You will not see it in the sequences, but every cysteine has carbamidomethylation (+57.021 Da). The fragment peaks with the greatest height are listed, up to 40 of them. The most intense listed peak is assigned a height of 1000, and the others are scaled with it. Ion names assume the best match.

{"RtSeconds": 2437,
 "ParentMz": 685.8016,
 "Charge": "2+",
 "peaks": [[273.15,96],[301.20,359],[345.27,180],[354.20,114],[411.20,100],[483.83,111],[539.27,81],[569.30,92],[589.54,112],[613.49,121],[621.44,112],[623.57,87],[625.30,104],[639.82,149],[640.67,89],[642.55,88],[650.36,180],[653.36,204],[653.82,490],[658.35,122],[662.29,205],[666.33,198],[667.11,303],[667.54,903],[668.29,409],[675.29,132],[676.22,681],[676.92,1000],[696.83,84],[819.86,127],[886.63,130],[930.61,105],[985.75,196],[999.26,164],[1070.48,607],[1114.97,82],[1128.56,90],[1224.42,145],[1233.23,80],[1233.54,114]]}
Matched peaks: 273.15 a2, 301.20 b2, 354.20 b3-18, 411.20 b4-18, 625.30 b6-18, 676.92 parent-18^2+, 999.26 y9, 1070.48 y10, 1224.42 b11, 1233.54 y11
Matches:
* HYAGDVMYTADK (prob. 90%)
Calculated monoisotopic mass: 1369.5973 Da; Mass error: -6.3 ppm; Share of listed intensity explained: 32%; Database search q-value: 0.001; Source protein: Myosin motor domain-containing protein (AB1Y20_010655, A0AB34IPD0); Organism: Prymnesium parvum; Residues whose order the peaks leave open: G4-D11

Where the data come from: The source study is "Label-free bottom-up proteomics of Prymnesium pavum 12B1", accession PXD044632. Sample origin: Prymnesium parvum. Sample details: strain: 12B1; material: lyophilized cell pellet; extract: tryptic peptides (urea/SDS lysate). Digestion enzyme: trypsin. Fragmentation: CID; instrument: Orbitrap Fusion. The fragment scans are low resolution (about ±0.5 m/z).